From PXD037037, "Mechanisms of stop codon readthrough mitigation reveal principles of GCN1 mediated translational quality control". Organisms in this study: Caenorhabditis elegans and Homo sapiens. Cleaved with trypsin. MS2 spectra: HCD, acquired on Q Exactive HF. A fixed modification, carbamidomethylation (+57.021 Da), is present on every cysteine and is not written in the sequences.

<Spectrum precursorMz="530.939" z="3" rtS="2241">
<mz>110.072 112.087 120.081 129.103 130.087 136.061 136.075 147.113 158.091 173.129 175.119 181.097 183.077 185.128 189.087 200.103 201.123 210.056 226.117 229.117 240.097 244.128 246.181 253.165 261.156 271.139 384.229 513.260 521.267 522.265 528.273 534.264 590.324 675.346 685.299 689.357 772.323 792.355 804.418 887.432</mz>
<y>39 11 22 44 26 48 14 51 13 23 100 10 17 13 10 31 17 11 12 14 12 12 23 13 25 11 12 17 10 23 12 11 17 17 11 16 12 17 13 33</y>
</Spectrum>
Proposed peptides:
- SLVHTLPASGDSNHR	65%
Interpreted peaks: 110.072 = immonium H, 112.087 = immonium R-NH3, 158.091 = y1-NH3, 173.129 = a2, 175.119 = y1, 201.123 = b2, 513.260 = y4, 685.299 = y6, 772.323 = y7